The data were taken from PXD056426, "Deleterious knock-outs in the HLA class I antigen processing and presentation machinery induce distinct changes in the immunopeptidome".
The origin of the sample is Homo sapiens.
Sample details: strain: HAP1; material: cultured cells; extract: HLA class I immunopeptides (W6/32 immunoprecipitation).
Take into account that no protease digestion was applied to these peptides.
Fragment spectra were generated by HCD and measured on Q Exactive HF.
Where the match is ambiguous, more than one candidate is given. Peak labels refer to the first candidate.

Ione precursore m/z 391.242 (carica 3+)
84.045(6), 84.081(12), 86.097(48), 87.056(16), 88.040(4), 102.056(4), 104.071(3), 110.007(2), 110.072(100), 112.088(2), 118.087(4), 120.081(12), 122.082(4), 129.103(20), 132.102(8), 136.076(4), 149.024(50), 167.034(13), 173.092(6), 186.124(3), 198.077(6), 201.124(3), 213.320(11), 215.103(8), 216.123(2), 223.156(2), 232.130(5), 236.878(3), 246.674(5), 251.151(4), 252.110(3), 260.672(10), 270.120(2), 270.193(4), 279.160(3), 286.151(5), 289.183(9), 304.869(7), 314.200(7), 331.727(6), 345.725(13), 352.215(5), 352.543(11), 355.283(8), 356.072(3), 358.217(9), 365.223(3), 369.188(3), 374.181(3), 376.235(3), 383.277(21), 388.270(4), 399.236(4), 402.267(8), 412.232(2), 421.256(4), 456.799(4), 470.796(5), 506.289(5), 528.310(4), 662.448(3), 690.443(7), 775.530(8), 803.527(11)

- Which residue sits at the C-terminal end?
  That is valine (V).

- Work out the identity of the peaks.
  118.09 y1 +V; 232.13 y2 +N; 369.19 y3 +H; 270.19 b2 +RL; 383.28 b3 +L; 260.67 b4++ +H; 289.18 b5++ +G; 690.44 b6 +L; 345.73 b6++; 803.53 b7 +I; 402.27 b7++; 470.80 b8++ +H; 215.10 y2-NH3; 355.28 a3; 662.45 a6; 775.53 a7; 223.16 int LH-CO; 251.15 int LH; 252.11 int HN; 421.26 int LLHG; 86.10 imm. L/I; 87.06 imm. N; 110.07 imm. H; 112.09 imm. R-NH3

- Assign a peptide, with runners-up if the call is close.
  RLLHGLIHNV, very high

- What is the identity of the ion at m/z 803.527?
  m/z 803.527: b7, the first 7 residues (RLLHGLI), charge 1+.